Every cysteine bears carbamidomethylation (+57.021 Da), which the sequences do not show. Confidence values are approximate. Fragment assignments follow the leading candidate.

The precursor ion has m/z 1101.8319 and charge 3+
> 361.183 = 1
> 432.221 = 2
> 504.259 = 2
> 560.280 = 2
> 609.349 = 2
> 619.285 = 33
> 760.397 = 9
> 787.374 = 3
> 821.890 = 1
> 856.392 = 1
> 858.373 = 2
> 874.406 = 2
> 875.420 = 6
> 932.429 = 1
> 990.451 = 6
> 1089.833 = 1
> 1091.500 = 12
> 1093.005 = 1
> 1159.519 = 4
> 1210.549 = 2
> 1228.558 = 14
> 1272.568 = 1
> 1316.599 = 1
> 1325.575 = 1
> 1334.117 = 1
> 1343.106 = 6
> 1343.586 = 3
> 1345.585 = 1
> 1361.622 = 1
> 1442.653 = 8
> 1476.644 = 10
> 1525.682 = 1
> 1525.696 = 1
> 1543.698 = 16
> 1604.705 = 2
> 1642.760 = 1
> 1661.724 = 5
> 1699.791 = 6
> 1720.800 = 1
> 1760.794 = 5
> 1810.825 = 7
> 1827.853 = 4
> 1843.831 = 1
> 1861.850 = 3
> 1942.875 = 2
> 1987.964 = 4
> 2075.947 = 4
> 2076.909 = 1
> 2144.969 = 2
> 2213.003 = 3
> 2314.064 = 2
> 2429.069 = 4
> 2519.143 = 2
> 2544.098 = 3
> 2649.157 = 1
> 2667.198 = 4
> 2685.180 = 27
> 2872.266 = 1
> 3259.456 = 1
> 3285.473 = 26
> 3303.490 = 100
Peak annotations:
- y3+, 361.183
- y4+, 432.221
- y5+, 560.280
- y7+, 760.397
- y8+, 875.420
- y9+, 990.451
- y10+, 1091.500
- y11+, 1228.558
- y12+, 1343.586
- y13+, 1442.653
- y14+, 1543.698
- y15+, 1642.760
- y15++, 821.890
- y16+, 1699.791
- y17+, 1827.853
- y18+, 1942.875
- y20+, 2144.969
- y26++, 1343.106
- b4+, 504.259
- b5+, 619.285
- b7+, 787.374
- b8+, 874.406
- b11+, 1159.519
- b13+, 1361.622
- b14+, 1476.644
- b15+, 1604.705
- b16+, 1661.724
- b17+, 1760.794
- b18+, 1861.850
- b20+, 2075.947
- b21+, 2213.003
- b22+, 2314.064
- b23+, 2429.069
- b24+, 2544.098
- b27+, 2872.266
- y11-H2O+, 1210.549
- y12-H2O+, 1325.575
- y14-H2O+, 1525.682
- y17-NH3+, 1810.825
- y26-H2O+, 2667.198
- b8-H2O+, 856.392
- b18-H2O+, 1843.831
- prec+, 3303.490
Sequences that fit: {"FRAEDPASGPMTTDQGVTVDHTDDSLQAGER": "almost certain"}
PTMs: none
Chemical formula: C135H211N41O54S
Calculated monoisotopic mass: 3302.4746 Da
Precursor mass error: -0.2 ppm
Matched intensity: 80%
Bonds covered: 20 of 30
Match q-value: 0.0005
Species: Streptomyces rimosus
Order not fixed by the main ion series: F1-E4, P6-A7, G9-M11, S25-L26, G29-R31

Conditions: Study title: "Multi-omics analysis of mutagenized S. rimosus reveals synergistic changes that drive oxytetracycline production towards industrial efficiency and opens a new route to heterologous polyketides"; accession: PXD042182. The sample comes from Streptomyces rimosus subsp. rimosus. Sample conditions: material: cells. Digest: trypsin. For these measurements the instrument was Q Exactive HF. Charge deconvolution was applied to those fragments whose charge was readable.